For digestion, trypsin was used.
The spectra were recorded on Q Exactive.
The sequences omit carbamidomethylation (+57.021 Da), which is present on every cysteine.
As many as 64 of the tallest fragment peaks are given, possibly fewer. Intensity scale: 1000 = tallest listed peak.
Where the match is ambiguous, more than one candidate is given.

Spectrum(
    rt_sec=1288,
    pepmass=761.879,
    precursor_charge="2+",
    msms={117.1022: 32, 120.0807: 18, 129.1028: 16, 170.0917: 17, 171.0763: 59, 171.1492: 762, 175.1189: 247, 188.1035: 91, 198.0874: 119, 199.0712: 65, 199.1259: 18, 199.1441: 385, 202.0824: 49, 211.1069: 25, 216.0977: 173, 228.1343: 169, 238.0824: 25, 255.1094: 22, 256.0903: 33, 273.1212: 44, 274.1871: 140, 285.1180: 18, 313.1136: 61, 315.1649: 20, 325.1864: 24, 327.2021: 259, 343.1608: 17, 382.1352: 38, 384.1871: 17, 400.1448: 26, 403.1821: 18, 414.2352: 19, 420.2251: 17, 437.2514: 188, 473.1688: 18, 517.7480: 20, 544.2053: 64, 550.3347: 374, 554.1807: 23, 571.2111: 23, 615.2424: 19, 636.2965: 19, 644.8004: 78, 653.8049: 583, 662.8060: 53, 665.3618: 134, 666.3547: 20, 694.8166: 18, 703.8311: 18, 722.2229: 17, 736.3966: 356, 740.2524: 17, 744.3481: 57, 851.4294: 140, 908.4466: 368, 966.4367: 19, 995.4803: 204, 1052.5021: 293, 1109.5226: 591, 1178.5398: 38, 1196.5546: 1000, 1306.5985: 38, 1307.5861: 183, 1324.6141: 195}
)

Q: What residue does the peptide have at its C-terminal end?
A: It is arginine (R).

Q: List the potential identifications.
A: VVQSGGSGDADLYVR [confident, 99%]

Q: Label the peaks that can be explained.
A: 175.12: y1; 274.19: y2; 437.25: y3; 550.33: y4; 665.36: y5; 736.40: y6; 851.43: y7; 908.45: y8; 995.48: y9; 1052.50: y10; 1109.52: y11; 1196.55: y12; 1324.61: y13; 662.81: y13^2+; 199.14: b2; 327.20: b3; 414.24: b4; 420.23: y3-NH3; 517.75: y10-H2O^2+; 1178.54: y12-H2O; 1306.60: y13-H2O; 1307.59: y13-NH3; 653.80: y13-H2O^2+; 703.83: y14-NH3^2+; 171.15: a2; 188.10: internal QS-CO; 198.09: internal QS-H2O; 202.08: internal SGG; 216.10: internal QS; 228.13: internal VQ; 255.11: internal QSG-H2O; 273.12: internal QSG; 315.16: internal VQS

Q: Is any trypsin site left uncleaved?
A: Zero missed sites.

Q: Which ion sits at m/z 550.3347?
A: The signal at m/z 550.3347 is annotated y4: the last 4 residues (LYVR), charge 1+.

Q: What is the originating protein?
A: Peptidase, S1A (Chymotrypsin) subfamily (MXAN_1650, Q1DBS1), residues 310 to 324.